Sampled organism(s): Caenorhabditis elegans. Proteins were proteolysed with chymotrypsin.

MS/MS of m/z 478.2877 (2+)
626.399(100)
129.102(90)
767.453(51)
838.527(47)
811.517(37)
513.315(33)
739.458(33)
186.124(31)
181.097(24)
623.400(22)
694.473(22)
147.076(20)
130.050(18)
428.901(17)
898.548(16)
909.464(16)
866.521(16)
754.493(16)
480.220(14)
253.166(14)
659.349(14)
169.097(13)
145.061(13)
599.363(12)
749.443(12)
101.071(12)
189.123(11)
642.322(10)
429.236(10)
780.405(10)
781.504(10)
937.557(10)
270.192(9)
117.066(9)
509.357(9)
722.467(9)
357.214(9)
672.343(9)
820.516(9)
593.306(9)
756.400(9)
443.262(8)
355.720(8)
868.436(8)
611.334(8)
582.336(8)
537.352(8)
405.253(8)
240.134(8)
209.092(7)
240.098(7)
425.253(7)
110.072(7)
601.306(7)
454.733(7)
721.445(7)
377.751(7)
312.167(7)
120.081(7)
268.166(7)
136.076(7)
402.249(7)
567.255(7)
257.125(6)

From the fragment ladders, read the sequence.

Precursor (2+) at m/z 478.2877: neutral mass 954.561 Da.

y series from the C-terminal end, starting value H2O + H+ (19.018):
y2 189.123: +170.105 = possibly A + V, or G + L/I (order not shown)
y4 357.214: +168.091 = possibly A + P (order not shown)
y5 513.315: +156.101 = R
y6 626.399: +113.084 = L/I
y7 754.493: +128.094 = K
y8 811.517: +57.024 = G
y9 898.548: +87.031 = S
Final y -> MH+: 57.02 = G

b fragments, read from the N-terminus, starting with one proton (1.007):
b2 145.061: +144.054 = possibly G + S (order not shown)
b(n) 443.262: +298.201 = a gap, not read here
b(n) 599.363: +156.101 = R
b(n) 767.453: +168.090 = possibly A + P (order not shown)
b(n) 866.521: +99.068 = V
Beyond the last b ion, up to the whole peptide (MH+, less water): 71.04 = A

Reading, N- to C-terminus: GSGKLR<168.090>VA (unresolved stretches are given as masses). Leu and Ile weigh the same, so both are written L.

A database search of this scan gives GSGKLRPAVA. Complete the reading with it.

Gap 168.090 -> PA (168.090)
Whole peptide: calculated 954.561 Da, measured 954.561.

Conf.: high
Peaks accounted for:
a2: 117.066
b2: 145.061
y2: 189.123
int PAV: 268.166
b4-H2O: 312.167
y4: 357.214
y7^2+: 377.751
b5-H2O: 425.253
b5: 443.262
y5: 513.315
b6-NH3: 582.336
b6: 599.363
y6: 626.399
a8: 739.458
b8-H2O: 749.443
y7: 754.493
b8: 767.453
y8: 811.517
a9: 838.527
b9: 866.521
y9: 898.548